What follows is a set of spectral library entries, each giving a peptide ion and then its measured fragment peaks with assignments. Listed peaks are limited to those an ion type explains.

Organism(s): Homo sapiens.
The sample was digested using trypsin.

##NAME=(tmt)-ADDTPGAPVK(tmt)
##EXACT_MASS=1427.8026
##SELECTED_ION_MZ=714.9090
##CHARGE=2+
m/z (Th),Abundance,label
230.17,1000,intact tag
273.21,55,a1
301.21,166,b1
325.19,38,int(GAPV)
376.28,446,y1
416.23,264,b2
531.26,814,b3
572.40,603,y3
604.32,50,a4
632.31,271,b4
700.45,57,y5
786.39,159,b6
797.50,386,y6
829.42,113,a7
857.42,214,b7
898.56,198,y7
Conf.: confident, 99%

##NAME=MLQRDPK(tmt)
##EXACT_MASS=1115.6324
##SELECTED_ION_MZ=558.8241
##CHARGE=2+
m/z (Th),Abundance,label
230.17,358,intact tag
376.28,88,y1
473.33,1000,y2
529.30,45,b4
550.31,21,precursor-17^2
571.33,12,y3-17
627.29,59,b5-17
644.32,654,b5
Conf.: fairly confident, 85%

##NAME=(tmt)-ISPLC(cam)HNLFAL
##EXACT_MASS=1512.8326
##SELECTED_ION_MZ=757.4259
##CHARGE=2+
m/z (Th),Abundance,label
110.07,1000,imm H
120.08,50,imm F
132.10,11,y1
133.04,134,imm C(cam)
200.14,50,int(NL-28)
203.14,11,y2
219.11,13,int(FA)
224.11,15,int(HN-28)
228.13,39,int(NL)
230.17,119,intact tag
252.11,139,int(HN)
270.10,39,int(C(cam)H-28)
298.10,34,int(C(cam)H)
315.26,54,a1
343.25,79,b1
365.19,28,int(HNL)
371.18,17,int(PLC(cam))
375.20,12,int(NLF)
412.14,30,int(C(cam)HN)
412.28,11,b2-18
430.29,148,b2
469.26,118,b6^2
517.28,13,b7-18^2
560.31,15,y5-17
582.82,17,b8^2
612.43,81,a4
640.42,367,b4
772.46,192,a5
800.45,659,b5
937.52,33,b6
1051.56,239,b7
Conf.: confident, 99%

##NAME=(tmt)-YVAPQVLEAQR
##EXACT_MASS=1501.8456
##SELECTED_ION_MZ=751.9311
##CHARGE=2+
m/z (Th),Abundance,label
101.07,87,imm Q
175.12,498,y1
226.12,149,int(PQ)
230.17,1000,intact tag
325.19,99,int(PQV)
365.24,104,a1
374.22,182,y3
393.23,743,b1
464.30,112,a2
492.30,469,b2
563.34,596,b3
788.45,371,b5
940.52,499,y8
1011.55,326,y9
1110.63,396,y10
Conf.: confident, 99%

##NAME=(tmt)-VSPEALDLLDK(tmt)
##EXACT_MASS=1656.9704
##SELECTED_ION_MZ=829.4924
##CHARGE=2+
m/z (Th),Abundance,label
230.17,1000,intact tag
301.24,218,a1
329.24,386,b1
376.28,521,y1
416.27,297,b2
491.31,61,y2
526.25,46,int(PEALD)
604.39,95,y3
642.37,78,b4
713.40,71,b5
717.47,209,y4
832.50,83,y5
941.51,272,b7
1242.72,81,y9
1329.75,63,y10
Conf.: confident, 99%